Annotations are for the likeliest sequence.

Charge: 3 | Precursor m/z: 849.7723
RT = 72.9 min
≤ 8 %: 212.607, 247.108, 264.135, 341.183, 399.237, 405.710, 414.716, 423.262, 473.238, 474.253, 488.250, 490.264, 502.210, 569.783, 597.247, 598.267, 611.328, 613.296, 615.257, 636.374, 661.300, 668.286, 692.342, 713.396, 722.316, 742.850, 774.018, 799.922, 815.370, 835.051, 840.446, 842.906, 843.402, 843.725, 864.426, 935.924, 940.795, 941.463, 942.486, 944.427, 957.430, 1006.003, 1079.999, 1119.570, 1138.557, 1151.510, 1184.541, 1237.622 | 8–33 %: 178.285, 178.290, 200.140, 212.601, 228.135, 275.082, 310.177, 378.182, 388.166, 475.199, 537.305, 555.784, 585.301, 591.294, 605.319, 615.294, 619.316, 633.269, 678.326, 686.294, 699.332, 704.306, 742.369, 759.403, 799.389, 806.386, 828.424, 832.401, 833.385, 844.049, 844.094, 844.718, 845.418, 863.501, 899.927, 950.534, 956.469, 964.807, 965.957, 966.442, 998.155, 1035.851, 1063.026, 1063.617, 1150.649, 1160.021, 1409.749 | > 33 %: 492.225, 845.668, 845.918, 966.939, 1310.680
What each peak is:
310.177  y2+
423.262  y3+
537.305  y4+
636.374  y5+
863.501  y7+
950.534  y8+
1063.617  y9+
1150.649  y10+
1310.680  y11+
1409.749  y12+
399.237  b3+
585.301  b5+
713.396  b6+
828.424  b7+
414.716  b7++
488.250  b8++
1138.557  b9+
569.783  b9++
1237.622  b10+
619.316  b10++
699.332  b11++
742.850  b12++
799.389  b13++
842.906  b14++
899.927  b15++
956.469  b16++
1006.003  b17++
1063.026  b18++
1119.570  b19++
405.710  b7-H2O++
844.094  precursor-NH3+++
490.264  internal VNIY
843.402  b14++ iso1
Leading candidate: RLEADKDFYVC[Carbamidomethyl]SLSNLVNIYK
How sure: near certain
Elemental formula: C114H179N29O35S
Matched intensity: 27%
Cleavages seen: 16 of 20
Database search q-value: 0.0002
Protein: Glutamate synthase [NADPH] large chain (gltB, P09831)
Residues: 167-187
Taxon: Escherichia coli
Neutral mass: 2546.295 Da
Order not fixed by the main ion series: R1-E3, A4-D5, Y20-K21

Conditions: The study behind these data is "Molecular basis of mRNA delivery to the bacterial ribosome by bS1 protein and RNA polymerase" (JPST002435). Source species: Escherichia coli. Sample details: fraction: peptide SEC fraction 8. Digested with trypsin. Spectra were recorded on Orbitrap Fusion Lumos using HCD fragmentation.